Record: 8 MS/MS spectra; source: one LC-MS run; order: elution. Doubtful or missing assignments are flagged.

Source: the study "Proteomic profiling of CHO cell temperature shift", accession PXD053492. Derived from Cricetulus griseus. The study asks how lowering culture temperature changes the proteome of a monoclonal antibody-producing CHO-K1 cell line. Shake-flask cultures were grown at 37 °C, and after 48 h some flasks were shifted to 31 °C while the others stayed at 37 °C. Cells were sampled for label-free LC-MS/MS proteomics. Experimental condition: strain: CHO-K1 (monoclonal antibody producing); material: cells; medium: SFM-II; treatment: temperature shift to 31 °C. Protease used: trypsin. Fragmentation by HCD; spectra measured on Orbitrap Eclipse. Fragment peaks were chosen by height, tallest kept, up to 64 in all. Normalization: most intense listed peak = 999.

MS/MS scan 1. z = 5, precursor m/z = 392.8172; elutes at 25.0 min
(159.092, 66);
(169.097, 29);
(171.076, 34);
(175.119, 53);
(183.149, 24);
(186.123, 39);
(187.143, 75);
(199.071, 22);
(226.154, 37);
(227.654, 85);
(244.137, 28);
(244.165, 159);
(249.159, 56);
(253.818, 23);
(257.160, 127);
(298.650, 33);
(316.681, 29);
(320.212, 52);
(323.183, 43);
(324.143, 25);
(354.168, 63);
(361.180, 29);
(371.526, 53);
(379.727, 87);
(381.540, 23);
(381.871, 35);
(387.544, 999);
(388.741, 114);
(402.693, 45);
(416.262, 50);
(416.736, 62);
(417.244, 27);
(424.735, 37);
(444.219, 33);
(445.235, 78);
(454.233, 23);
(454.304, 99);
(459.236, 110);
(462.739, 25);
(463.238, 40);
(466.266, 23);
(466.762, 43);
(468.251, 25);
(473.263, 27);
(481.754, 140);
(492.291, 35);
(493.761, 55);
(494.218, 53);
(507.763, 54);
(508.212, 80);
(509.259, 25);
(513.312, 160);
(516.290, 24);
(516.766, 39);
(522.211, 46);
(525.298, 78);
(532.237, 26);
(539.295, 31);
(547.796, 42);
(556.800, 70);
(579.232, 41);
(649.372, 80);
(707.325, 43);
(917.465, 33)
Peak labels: 175.119: y1 | 416.262: y4 | 513.312: y5 | 257.160: y5^2+ | 424.735: y8^2+ | 468.251: y9^2+ | 539.295: y11^2+ | 649.372: b6 | 556.800: b11^2+ | 316.681: b6-17^2+ | 547.796: b11-18^2+ | 183.149: a2
Match: PIRPGQHPAASPTHPAAVR (fairly high)
Explained intensity: 17%
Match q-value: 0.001
Precursor neutral mass: 1959.050 Da

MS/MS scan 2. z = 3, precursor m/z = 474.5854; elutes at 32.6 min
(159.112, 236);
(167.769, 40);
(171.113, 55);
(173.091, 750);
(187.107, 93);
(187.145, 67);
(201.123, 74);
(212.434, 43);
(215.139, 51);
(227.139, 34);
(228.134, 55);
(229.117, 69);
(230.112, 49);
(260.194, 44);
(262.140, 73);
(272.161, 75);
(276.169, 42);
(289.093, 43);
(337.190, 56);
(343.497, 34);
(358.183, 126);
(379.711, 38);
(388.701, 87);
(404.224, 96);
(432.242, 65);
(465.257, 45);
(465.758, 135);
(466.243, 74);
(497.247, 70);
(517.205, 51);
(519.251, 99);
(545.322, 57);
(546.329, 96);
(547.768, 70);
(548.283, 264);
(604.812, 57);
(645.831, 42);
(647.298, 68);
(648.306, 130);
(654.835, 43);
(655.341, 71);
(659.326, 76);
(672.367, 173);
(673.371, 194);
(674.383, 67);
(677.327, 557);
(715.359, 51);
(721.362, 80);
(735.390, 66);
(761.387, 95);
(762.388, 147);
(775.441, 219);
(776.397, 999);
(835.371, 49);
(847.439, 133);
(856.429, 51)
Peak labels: 276.169: y2 | 404.224: y4 | 519.251: y5 | 856.429: y8 | 497.247: y9^2+ | 547.768: y10^2+ | 654.835: y12^2+ | 215.139: b2 | 645.831: y12-18^2+ | 187.145: a2
Match: LTLTHSHIN[+0.9840]GATR (fairly high)
Explained intensity: 9%
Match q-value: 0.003
Precursor neutral mass: 1420.734 Da

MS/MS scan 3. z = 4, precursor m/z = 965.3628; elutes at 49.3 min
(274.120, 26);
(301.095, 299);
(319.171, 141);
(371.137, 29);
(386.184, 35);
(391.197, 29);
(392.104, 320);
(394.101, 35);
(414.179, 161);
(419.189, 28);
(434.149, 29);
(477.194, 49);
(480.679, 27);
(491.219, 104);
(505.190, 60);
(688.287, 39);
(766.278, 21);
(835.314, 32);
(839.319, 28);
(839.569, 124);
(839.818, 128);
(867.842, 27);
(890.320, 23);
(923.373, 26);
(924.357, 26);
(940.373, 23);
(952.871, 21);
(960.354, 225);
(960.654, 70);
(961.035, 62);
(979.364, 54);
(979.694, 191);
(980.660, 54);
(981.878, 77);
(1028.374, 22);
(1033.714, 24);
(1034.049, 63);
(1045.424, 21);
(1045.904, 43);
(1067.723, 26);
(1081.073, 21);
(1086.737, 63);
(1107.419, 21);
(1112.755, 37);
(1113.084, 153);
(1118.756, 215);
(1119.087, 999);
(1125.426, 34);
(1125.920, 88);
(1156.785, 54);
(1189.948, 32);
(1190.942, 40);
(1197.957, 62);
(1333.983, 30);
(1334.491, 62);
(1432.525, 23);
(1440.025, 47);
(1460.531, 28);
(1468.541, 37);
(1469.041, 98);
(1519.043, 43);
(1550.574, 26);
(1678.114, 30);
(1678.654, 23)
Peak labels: 319.171: y3 | 491.219: y5 | 766.278: y7 | 960.354: y9 | 480.679: y9^2+ | 924.357: y17^2+ | 952.871: y18^2+ | 1125.426: y21^2+ | 1189.948: y22^2+ | 1333.983: y24^2+ | 1440.025: y26^2+ | 1468.541: y27^2+ | 979.364: y27^3+ | 1033.714: y28^3+ | 1118.756: y31^3+ | 392.104: b3 | 505.190: b4 | 923.373: b8 | 1334.491: b12-18 | 477.194: a4 | 419.189: PGTY internal | 434.149: C[+57.0215]C[+57.0215]L internal | 1034.049: y28^3+ 13C | 1125.920: y21^2+ 13C | 1469.041: y27^2+ 13C
Match: AC[+57.0215]C[+57.0215]LPGTYGPDC[+57.0215]QEC[+57.0215]QGGSQRPC[+57.0215]SGN[+0.9840]GHC[+57.0215]DGDGSR (medium)
Precursor neutral mass: 3857.422 Da

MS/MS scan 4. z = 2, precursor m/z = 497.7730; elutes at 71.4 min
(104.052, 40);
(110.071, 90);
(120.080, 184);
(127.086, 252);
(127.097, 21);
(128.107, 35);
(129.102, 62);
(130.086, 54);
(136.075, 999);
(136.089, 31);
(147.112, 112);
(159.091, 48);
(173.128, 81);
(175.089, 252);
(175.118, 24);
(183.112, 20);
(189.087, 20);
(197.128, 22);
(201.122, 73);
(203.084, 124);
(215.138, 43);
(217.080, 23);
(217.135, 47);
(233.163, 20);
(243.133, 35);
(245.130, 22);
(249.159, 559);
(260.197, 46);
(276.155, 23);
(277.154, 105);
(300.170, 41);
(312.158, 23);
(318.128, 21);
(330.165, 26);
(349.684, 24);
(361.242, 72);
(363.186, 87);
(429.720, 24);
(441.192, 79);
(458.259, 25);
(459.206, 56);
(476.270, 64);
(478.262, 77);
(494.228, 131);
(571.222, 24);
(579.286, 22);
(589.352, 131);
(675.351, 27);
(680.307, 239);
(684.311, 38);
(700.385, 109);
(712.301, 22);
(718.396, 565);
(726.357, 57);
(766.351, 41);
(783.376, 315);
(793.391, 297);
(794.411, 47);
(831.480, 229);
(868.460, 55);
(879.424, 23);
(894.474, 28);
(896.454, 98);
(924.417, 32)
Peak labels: 147.112: y1 | 260.197: y2 | 361.242: y3 | 476.270: y4 | 589.352: y5 | 718.396: y6 | 831.480: y7 | 277.154: b2 | 129.102: y1-18 | 130.086: y1-17 | 458.259: y4-18 | 700.385: y6-18 | 249.159: a2 | 189.087: DT-28 internal | 197.128: TI-18 internal | 215.138: TI internal | 217.080: DT internal | 243.133: LE internal | 330.165: LDT internal | 459.206: ELDT internal | 136.075: imm(Y)
Match: YLELDTIK (high)
Explained intensity: 51%
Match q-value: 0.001
Precursor neutral mass: 993.531 Da

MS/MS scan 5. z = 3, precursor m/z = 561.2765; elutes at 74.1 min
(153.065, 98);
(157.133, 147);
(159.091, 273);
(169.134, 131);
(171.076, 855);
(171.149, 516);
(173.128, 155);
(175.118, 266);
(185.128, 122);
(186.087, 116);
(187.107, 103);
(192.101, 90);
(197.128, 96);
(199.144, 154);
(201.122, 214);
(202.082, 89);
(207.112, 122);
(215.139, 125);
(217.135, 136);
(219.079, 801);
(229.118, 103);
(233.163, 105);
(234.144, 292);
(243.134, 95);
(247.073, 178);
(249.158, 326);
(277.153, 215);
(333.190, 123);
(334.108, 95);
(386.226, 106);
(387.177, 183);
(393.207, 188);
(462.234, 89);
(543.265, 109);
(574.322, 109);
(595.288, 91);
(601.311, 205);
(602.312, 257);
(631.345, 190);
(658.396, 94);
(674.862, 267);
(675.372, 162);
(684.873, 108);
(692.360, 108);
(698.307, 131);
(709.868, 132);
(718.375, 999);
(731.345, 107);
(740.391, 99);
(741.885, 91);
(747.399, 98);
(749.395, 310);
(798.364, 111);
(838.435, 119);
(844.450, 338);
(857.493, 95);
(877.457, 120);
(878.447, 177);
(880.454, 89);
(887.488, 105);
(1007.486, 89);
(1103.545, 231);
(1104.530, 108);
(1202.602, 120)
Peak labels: 234.144: y2 | 887.488: y8 | 574.322: y10^2+ | 631.345: y11^2+ | 674.862: y12^2+ | 718.375: y13^2+ | 247.073: b2 | 334.108: b3 | 709.868: y13-17^2+ | 219.079: a2 | 462.234: SNFL internal
Match: DMSSNFLSRPVDVSK (fairly high)
Explained intensity: 27%
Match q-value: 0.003
Precursor neutral mass: 1680.808 Da

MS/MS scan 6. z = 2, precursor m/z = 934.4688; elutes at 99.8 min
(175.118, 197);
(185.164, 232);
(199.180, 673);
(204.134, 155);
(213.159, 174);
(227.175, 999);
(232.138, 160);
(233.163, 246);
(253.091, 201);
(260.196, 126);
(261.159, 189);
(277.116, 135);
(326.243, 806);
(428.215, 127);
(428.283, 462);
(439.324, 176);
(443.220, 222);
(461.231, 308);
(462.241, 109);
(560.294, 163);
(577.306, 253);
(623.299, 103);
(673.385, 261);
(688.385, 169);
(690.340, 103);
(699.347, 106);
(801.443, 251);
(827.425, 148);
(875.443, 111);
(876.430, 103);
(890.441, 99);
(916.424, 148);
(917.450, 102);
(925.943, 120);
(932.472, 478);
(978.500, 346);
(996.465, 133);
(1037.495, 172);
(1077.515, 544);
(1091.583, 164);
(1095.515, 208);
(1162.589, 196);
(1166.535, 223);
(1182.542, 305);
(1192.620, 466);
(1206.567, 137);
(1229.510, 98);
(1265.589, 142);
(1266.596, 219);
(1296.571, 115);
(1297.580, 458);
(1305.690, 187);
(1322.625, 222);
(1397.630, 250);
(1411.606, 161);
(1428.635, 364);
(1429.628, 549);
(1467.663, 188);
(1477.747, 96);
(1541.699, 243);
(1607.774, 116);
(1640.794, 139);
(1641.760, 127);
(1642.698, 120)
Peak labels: 204.134: y2 | 461.231: y4 | 560.294: y5 | 673.385: y6 | 875.443: y8 | 932.472: y9 | 1095.515: y10 | 1182.542: y11 | 1297.580: y12 | 1428.635: y13 | 1541.699: y14 | 1640.794: y15 | 227.175: b2 | 326.243: b3 | 439.324: b4 | 443.220: y4-18 | 1077.515: y10-18 | 1411.606: y13-17 | 199.180: a2 | 185.164: IV-28 internal | 213.159: IV internal | 1429.628: y13 13C
Match: IIVIMDSYGSDLVEQGK with an M+1 precursor (fairly high)
Explained intensity: 51%
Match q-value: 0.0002
Precursor neutral mass: 1866.923 Da (M+1 peak)

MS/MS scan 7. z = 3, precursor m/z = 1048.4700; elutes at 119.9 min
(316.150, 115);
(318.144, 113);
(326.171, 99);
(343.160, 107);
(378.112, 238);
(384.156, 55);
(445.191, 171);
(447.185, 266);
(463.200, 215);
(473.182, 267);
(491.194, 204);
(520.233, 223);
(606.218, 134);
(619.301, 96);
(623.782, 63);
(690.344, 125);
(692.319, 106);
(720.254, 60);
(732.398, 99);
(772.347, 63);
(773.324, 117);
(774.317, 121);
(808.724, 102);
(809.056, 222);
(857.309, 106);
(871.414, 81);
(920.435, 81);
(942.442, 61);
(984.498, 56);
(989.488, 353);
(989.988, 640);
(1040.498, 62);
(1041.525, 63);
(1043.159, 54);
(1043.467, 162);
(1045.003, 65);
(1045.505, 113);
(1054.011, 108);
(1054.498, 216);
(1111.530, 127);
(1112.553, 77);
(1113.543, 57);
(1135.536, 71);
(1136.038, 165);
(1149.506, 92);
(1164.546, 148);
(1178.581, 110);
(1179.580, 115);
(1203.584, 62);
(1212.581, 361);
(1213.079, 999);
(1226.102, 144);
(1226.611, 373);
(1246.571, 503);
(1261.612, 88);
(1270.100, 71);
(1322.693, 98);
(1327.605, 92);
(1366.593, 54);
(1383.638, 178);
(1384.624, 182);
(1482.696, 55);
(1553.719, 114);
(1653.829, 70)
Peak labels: 520.233: y6 | 619.301: y7 | 690.344: y8 | 920.435: y10 | 1149.506: y13 | 1246.571: y14 | 623.782: y14^2+ | 1383.638: y15 | 692.319: y15^2+ | 1482.696: y16 | 1553.719: y17 | 989.488: y21^2+ | 1054.011: y22^2+ | 1135.536: y23^2+ | 1212.581: y25^2+ | 378.112: b3 | 491.194: b4 | 606.218: b5 | 720.254: b6 | 1366.593: y15-17 | 1045.003: y22-18^2+ | 1045.505: y22-17^2+ | 1203.584: y25-18^2+ | 473.182: b4-18 | 857.309: b8-17 | 463.200: a4 | 316.150: SID internal | 318.144: PGY internal | 326.171: PEV internal | 343.160: IDN internal | 447.185: PGYE internal | 989.988: y21^2+ 13C | 1136.038: y23^2+ 13C | 1213.079: y25^2+ 13C
Match: C[+39.9949]FSIDNPGYEPEVVAVHPGGDMVAVGGSDGK (medium)
Precursor neutral mass: 3142.388 Da

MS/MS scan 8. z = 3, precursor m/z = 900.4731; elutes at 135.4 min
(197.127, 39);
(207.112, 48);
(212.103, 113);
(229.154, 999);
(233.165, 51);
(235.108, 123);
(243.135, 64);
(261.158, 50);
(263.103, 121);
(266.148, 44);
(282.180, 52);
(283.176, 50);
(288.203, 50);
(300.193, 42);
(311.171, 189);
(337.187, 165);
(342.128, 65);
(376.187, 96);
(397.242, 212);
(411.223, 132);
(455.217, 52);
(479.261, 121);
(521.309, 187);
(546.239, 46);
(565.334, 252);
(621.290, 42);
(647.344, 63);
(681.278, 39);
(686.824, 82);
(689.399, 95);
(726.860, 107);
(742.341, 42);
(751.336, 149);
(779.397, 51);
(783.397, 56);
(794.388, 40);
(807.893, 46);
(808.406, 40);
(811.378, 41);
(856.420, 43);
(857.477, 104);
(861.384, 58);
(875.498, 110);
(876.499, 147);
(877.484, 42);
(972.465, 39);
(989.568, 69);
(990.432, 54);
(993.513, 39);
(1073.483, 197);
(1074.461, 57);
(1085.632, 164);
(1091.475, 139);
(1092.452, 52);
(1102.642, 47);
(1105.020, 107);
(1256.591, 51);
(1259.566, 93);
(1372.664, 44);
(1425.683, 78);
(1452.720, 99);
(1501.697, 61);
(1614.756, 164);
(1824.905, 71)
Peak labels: 229.154: y2 | 300.193: y3 | 397.242: y4 | 565.334: y6 | 875.498: y9 | 1085.632: y11 | 861.384: b8 | 990.432: b9 | 1091.475: b10 | 546.239: b10^2+ | 1259.566: b12 | 1372.664: b13 | 686.824: b13^2+ | 1501.697: b14 | 751.336: b14^2+ | 1614.756: b15 | 807.893: b15^2+ | 856.420: b16^2+ | 1824.905: b17 | 282.180: y3-18 | 311.171: b6-98^2+ | 993.513: b10-98 | 1073.483: b10-18 | 1074.461: b10-17 | 621.290: b12-18^2+ | 742.341: b14-18^2+ | 197.127: VP internal | 212.103: PN internal | 243.135: LE internal | 266.148: PAP internal | 337.187: PAPA internal | 411.223: PALE internal | 479.261: PNVPA internal | 521.309: PLPNV internal
Match: KPS[+79.9663]PTQAAETPALELPLPNVPAPAPL (medium) or KPSPT[+79.9663]QAAETPALELPLPNVPAPAPL (very low)
Positional isomers that this scan does not fully resolve.
Precursor neutral mass: 2698.397 Da